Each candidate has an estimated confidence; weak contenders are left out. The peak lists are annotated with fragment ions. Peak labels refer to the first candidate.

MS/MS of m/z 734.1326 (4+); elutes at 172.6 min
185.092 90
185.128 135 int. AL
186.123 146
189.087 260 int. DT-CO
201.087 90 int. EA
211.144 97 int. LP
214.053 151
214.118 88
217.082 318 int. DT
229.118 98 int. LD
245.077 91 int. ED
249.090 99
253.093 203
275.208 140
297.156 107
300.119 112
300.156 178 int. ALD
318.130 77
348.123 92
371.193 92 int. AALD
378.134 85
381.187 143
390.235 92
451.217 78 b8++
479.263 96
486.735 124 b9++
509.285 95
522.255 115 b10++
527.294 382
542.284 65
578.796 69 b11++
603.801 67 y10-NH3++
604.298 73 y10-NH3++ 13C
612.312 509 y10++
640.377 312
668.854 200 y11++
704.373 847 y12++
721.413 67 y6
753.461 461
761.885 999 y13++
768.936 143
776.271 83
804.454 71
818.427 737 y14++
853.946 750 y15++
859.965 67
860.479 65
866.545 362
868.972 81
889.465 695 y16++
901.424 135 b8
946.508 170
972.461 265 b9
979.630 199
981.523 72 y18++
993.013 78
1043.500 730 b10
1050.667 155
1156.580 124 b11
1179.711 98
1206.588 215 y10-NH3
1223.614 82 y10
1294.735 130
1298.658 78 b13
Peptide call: AKINEDTEAALAALDALPFEEGRGYLR [90%]
PTMs: none | Formula: C129H205N35O43 | Calculated mass: 2932.4931 Da | Explained intensity: 64% | Stretches of unproven order: A1-E8, P18-E21, G22-R27

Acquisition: Organism(s): Chlorobaculum tepidum TLS. The sample: material: whole cell lysate; time: 40 hours post incubation. Protease for the digest: trypsin. Precursors were fragmented using HCD.